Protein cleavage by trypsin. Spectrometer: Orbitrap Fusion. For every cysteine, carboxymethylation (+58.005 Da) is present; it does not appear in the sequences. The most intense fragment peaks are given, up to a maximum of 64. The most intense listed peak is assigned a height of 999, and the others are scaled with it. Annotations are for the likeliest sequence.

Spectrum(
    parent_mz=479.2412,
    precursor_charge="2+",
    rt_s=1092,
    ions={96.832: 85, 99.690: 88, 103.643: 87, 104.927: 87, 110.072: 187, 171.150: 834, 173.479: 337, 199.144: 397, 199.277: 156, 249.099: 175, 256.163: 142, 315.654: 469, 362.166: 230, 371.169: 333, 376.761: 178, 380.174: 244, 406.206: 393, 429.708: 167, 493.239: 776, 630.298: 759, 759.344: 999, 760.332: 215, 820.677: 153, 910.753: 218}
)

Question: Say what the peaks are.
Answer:
406.21 → y4
493.24 → y5
630.30 → y6
315.65 → y6++
759.34 → y7
380.17 → y7++
429.71 → y8++
199.14 → b2
371.17 → y7-H2O++
171.15 → a2
110.07 → H immonium

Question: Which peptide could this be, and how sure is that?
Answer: VVEHSSGSR
Estimated confidence: high

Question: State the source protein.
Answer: Uncharacterized protein (MEDL_49925, A0A8S3TVE5), residues 437 to 445 (other genes whose proteins hold it: 2).

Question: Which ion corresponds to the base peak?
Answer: Ion: y7. m/z: 759.344. Corresponds to the last 7 residues (EHSSGSR), charge 1+.

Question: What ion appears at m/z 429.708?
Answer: The ion at m/z 429.708 is y8++, corresponding to the last 8 residues (VEHSSGSR), charge 2+.

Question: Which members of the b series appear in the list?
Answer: b2.